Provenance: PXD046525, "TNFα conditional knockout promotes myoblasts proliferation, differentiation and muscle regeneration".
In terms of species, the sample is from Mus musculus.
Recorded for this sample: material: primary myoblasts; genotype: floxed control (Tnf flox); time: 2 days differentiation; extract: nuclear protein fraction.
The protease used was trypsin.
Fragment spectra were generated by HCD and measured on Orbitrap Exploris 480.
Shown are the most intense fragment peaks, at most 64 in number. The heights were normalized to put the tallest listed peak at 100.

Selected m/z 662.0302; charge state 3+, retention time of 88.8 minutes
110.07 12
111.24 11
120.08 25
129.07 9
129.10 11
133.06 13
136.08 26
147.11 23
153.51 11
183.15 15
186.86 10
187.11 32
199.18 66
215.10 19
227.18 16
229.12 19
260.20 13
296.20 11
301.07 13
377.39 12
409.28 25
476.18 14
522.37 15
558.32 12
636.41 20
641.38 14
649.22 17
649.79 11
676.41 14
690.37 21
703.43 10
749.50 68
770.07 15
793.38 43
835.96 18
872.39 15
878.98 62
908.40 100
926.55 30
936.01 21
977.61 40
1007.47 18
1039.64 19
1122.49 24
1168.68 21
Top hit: LPVVIGGLLDVDCSEDVIK
ID confidence: high
Close rivals: nothing close
Modifications: none
Monoisotopic mass: 1983.0598 Da
Error: +4.5 ppm
Intensity explained: 60%
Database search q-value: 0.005
Matched peaks:
129.10,y1-H2O
147.11,y1
183.15,a2
187.11,int. DV-CO
199.18,int. LL-CO
215.10,int. DV
227.18,int. LL
229.12,int. LD
260.20,y2
296.20,int. PVV
409.28,b4
522.37,b5
636.41,b7
690.37,y6
749.50,b8
793.38,y7
908.40,y8
936.01,y18^2+
977.61,b10
1007.47,y9
1122.49,y10